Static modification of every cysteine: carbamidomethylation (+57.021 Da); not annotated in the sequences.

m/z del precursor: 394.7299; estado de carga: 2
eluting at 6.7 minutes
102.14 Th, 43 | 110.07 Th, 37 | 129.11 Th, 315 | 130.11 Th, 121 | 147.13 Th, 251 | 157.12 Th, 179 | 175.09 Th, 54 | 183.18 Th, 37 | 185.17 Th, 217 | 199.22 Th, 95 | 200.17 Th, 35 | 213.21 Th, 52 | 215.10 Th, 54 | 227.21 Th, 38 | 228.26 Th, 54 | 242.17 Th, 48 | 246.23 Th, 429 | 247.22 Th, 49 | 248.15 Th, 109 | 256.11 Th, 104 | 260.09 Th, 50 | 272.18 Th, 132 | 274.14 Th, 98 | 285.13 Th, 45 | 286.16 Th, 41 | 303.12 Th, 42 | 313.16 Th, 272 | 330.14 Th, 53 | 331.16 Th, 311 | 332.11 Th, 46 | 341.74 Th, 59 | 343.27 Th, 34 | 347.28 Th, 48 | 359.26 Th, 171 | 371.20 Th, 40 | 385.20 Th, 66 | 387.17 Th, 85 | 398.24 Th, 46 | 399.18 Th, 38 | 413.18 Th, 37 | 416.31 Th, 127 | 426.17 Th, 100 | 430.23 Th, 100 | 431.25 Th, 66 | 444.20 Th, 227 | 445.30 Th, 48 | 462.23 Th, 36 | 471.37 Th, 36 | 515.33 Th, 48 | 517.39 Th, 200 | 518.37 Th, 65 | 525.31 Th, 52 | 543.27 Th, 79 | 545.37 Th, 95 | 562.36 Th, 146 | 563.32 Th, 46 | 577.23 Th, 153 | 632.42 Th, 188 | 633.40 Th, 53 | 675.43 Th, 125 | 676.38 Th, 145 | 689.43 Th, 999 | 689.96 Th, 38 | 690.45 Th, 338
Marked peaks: {"y(1) +K": 147.13, "y(2) +V": 246.23, "y(5) +SAI": 517.39, "y(6) +D": 632.42, "y(7) +G": 689.43, "b(2) +VG": 157.12, "b(3) +D": 272.18, "b(5) +SA": 430.23, "b(6) +I": 543.27, "y(2)-H2O": 228.26, "b(6)-H2O": 525.31, "a(2)": 129.11, "a(4)": 331.16, "a(6)": 515.33, "y(3) or b(4)": 359.26, "y(5) M+1": 518.37, "y(6) M+1": 633.40}
Candidate sequences:
- VGDSAIVK [0.99]
Chemical formula: C34H61N9O12
Calculated monoisotopic mass: 787.4440 Da
Mass error: +1.6 ppm
Share of listed intensity explained: 48%
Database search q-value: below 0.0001
Observed mass: 787.445 Da
Order not fixed by the main ion series: S4-A5

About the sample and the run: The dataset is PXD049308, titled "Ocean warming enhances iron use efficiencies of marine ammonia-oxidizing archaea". The sample analysed here came from Nitrosopumilus maritimus SCM1. Mid-exponential cells; proteins extracted by modified bead-beating method, trypsin digested; LC-MS/MS on Dionex nanoLC coupled to Thermo Orbitrap Fusion. The sample: strain: SCM1; material: whole cells; medium: trace metal clean medium with 1 mM ammonia. Protease used: trypsin. Instrument used: Orbitrap Fusion. Fragment masses are of low resolution, good to about 0.5 m/z.